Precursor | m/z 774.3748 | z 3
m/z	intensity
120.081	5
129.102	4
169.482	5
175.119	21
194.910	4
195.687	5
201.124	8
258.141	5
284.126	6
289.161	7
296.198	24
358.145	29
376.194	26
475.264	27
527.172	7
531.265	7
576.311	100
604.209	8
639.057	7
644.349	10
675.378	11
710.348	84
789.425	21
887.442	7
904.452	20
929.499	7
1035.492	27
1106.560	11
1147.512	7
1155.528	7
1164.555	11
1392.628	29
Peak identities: 175.119 (y1) | 289.161 (y2) | 376.194 (y3) | 475.264 (y4) | 576.311 (y5) | 675.378 (y6) | 789.425 (y7) | 904.452 (y8) | 1035.492 (y9) | 1392.628 (y12) | 201.124 (b2) | 929.499 (b9) | 1147.512 (y10-NH3) | 296.198 (b3-H2O) | 284.126 (internal GEP) | 358.145 (internal EPM) | 604.209 (internal PMEMD)
Shortlist: {"LSILTNTGEPMEMDNVTVSNR": "99%"}
Intensity explained: 68%
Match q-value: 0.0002
From protein: Proteasome-associated protein ECM29 homolog (LOC113495072, A0A7E5VME0)
Position in protein: 1784-1804
Species: Trichoplusia ni
Observed mass: 2320.103 Da
Order taken from the database: L1-S2, I3-E9, P10-E12

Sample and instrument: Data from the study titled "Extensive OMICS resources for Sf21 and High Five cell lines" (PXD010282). The study covers Spodoptera frugiperda and Trichoplusia ni. Conditions of this sample: strain: High Five; material: cells; extract: tryptic peptides, high pH reversed-phase prefractionated; method: MaxQuant Andromeda peak list, HCD FTMS. The protease used was trypsin. These are deconvoluted peaks, so an ion of higher charge, the precursor included, can appear at its 1+ m/z.